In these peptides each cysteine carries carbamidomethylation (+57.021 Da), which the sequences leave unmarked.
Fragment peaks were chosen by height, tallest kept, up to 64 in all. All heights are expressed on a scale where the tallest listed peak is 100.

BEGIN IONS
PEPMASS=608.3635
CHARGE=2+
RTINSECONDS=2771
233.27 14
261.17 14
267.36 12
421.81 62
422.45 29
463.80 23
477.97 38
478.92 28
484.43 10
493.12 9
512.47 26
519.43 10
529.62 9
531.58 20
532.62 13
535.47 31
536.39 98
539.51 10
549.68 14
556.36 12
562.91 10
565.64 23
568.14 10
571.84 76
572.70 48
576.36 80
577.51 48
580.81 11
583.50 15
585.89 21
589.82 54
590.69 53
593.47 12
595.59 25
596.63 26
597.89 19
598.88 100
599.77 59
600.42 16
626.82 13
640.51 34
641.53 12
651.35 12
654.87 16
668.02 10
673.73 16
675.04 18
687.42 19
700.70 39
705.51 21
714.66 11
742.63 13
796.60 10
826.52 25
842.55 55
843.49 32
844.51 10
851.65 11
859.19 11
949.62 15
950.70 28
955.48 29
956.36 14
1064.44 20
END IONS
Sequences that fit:
- FLLHEPIVNK[+6.0201]: 0.99
Modified residues: a heavy SILAC label on K10 | Chemical formula: C52[13C]6H92N14O14 | Calculated monoisotopic mass: 1214.7119 Da | Mass error: +0.5 ppm | Intensity explained: 31% | Protein match: Pescadillo homolog (Pes1, Q9EQ61) | Protein's organism: Mus musculus | Neutral mass: 1214.712 Da | Stretches of unproven order: F1-L2, P6-V8, N9-K10
Fragment ions:
598.88: p-H2O++
576.36: y5
421.81: y7++
842.55: y7
640.51: b5
843.49: y7 isotope
955.48: y8
705.51: y6
687.42: y6-H2O
949.62: b8
956.36: y8 isotope
261.17: b2
233.27: a2
641.53: b5 isotope
267.36: y2

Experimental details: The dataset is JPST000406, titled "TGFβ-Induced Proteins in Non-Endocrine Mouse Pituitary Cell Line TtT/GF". Sample origin: Mus musculus. Experimental condition: strain: TtT/GF; material: cultured cells; silac mix: vehicle (light) and SB431542 TGFβ receptor I inhibitor (heavy); fraction: fraction 14. Enzyme used for proteolysis: trypsin. The instrument in this experiment was LTQ Orbitrap. The fragment scans are low resolution (about ±0.5 m/z).